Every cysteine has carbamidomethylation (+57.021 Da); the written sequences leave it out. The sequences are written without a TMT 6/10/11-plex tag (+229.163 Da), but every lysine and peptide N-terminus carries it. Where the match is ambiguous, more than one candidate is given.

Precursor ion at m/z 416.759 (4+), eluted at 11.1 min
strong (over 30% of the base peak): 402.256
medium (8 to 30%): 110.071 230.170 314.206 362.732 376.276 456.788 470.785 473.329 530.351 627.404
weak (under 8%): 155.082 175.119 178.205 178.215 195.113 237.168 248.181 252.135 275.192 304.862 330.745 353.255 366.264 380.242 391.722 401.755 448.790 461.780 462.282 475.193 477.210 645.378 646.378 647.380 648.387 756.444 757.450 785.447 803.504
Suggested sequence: KTDHPPGPK (firm)
Modifications: only the fixed ones; Elemental formula: C67[13C]12H129N16[15N]3O19; Observed mass: 1663.007 Da
Fragment ions: 376.276 -> y1, 473.329 -> y2, 237.168 -> y2++, 530.351 -> y3, 627.404 -> y4, 314.206 -> y4++, 362.732 -> y5++, 803.504 -> b3, 402.256 -> b3++, 470.785 -> b4++, 461.780 -> b4-H2O++, 155.082 -> internal-PG, 195.113 -> internal-PP, 252.135 -> internal-PPG, 110.071 -> H immonium, 230.170 -> intact tag, 462.282 -> b4-H2O++ 13C

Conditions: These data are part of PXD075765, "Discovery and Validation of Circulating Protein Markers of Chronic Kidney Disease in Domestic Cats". Sampled organism(s): Felis catus. Proteolysis was carried out with trypsin. Recorded on Orbitrap Fusion Lumos.